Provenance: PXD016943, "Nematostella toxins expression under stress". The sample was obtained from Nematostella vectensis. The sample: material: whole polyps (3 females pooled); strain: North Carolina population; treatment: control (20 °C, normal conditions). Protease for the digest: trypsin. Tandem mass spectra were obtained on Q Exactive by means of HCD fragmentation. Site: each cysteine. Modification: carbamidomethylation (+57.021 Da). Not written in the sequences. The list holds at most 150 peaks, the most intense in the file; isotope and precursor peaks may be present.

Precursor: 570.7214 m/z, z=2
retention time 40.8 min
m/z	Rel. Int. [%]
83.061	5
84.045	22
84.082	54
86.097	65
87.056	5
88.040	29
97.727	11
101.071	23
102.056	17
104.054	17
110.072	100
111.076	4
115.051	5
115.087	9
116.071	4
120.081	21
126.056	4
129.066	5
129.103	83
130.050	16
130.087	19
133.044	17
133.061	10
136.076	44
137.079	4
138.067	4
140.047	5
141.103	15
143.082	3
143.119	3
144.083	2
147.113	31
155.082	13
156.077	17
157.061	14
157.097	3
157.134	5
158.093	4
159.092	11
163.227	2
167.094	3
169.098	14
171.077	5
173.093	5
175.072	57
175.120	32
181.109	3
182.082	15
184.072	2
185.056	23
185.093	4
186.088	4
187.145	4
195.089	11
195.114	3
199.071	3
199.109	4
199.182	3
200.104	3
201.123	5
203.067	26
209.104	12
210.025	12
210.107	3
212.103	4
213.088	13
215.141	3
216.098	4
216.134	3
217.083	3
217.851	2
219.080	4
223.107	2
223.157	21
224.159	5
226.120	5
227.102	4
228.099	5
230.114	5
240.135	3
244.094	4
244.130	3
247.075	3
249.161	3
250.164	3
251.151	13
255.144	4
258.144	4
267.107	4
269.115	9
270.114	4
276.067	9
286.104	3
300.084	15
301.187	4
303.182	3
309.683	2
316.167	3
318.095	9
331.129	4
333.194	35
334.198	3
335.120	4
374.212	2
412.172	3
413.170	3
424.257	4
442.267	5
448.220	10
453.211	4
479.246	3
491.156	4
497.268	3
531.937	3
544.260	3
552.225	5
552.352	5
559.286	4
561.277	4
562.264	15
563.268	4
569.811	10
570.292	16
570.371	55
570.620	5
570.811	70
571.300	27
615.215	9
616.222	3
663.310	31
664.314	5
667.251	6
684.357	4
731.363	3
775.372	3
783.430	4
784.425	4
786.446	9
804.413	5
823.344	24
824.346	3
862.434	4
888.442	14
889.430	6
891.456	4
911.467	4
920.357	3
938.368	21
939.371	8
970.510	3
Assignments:
147.113 → y1 +K
333.194 → y2 +W
448.220 → y3 +D
562.264 → y4 +N
663.310 → y5 +T
823.344 → y6 +C
412.172 → y6(2+)
938.368 → y7 +D
203.067 → b2 +DS
318.095 → b3 +D
129.103 → y1-H2O
130.087 → y1-NH3
316.167 → y2-NH3
920.357 → y7-H2O
185.056 → b2-H2O
300.084 → b3-H2O
88.040 → a1
175.072 → a2
491.156 → int. DCTN
84.082 → imm K-NH3
87.056 → imm N
133.044 → imm C(cam)
159.092 → imm W
334.198 → y2+i
563.268 → y4+i
664.314 → y5+i
824.346 → y6+i
939.371 → y7+i
Putative IDs:
#1 DSDCTNDWK (confident, 99%)
Modifications: only the fixed ones | Elemental formula: C45H65N13O20S | Error: +8.1 ppm | Share of listed intensity explained: 33% | Bond coverage: 7 of 8 | Source protein: WAP domain-containing protein (NEMVEDRAFT_v1g113727, A7SCV5) | Protein positions: 135-143 | Taxon: Nematostella vectensis | Observed mass: 1139.428 Da | Order not fixed by the main ion series: D1-S2